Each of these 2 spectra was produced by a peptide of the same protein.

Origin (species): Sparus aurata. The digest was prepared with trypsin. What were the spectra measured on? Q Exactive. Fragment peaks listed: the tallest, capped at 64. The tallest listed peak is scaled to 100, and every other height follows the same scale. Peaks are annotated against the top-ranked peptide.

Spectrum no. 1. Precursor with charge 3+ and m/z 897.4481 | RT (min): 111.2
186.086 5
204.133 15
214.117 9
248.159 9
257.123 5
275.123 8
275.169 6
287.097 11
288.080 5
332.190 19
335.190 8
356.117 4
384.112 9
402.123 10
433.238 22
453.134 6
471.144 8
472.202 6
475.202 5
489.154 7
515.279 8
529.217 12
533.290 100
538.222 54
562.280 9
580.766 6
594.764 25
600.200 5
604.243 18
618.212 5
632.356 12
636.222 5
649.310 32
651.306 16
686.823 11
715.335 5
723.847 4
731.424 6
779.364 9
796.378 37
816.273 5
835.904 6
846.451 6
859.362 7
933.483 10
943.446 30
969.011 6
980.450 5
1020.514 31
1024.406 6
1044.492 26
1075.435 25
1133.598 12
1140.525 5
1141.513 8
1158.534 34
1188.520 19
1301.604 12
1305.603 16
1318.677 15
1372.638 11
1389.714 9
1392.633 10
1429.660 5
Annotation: 533.290 y5, 538.222 b10^2+, 1020.514 y10, 594.764 b11^2+, 1075.435 b10, 1188.520 b11, 604.243 b5, 651.306 b12^2+, 1318.677 y13, 1133.598 y11, 529.217 b10-H2O^2+, 632.356 y6, 1301.604 b12, 686.823 b13^2+, 1372.638 b13, 933.483 y9, 248.159 y2, 1389.714 y14, 779.364 b15^2+, 275.123 b2, 335.190 y3, 515.279 y5-H2O, 859.362 b8, 835.904 b16^2+, 472.202 int PSATD, 846.451 y8, 731.424 y7, 715.335 b14^2+, 186.086 int GQ, 257.123 int AGQ, 980.450 b19^2+, 1429.660 b14, 475.202 b4
Sequence: HHAEEPSATDLLAGQLSSDVVPTSTK (secure, 99%)

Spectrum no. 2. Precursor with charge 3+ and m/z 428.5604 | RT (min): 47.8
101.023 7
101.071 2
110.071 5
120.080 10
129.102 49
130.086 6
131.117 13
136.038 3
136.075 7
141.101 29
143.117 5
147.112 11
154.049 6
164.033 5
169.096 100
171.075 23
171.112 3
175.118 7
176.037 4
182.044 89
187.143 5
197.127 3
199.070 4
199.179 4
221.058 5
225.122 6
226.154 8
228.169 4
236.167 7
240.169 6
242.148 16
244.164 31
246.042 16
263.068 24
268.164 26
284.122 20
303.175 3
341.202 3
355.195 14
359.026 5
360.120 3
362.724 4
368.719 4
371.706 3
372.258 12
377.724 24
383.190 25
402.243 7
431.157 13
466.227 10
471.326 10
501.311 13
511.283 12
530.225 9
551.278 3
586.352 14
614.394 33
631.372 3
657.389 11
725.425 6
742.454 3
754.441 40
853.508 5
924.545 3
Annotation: 129.102 y1-H2O, 754.441 y7, 244.164 y2, 268.164 int PAV, 383.190 int VPAD, 263.068 b2, 377.724 y7^2+, 284.122 int PAD, 586.352 y5, 431.157 b4, 511.283 int PADVK, 372.258 y3, 657.389 y6, 147.112 y1, 471.326 y4, 466.227 b5-CH4SO, 530.225 b5, 226.154 y2-H2O, 236.167 y4^2+, 130.086 y1-NH3, 853.508 y8, 199.070 b2-CH4SO, 368.719 y7-H2O^2+, 924.545 y9, 341.202 y10^3+, 551.278 int PAVPAD, 360.120 b3
Sequence: DM[Oxidation]PAVPADVKPK (secure, 99%)

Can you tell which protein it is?
Calpastatin (cast, A0A671UB59).

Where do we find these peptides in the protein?
DMPAVPADVKPK (276-287), HHAEEPSATDLLAGQLSSDVVPTSTK (1034-1059).

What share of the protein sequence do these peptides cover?
The protein has 1064 residues and they cover 38 of them (4%).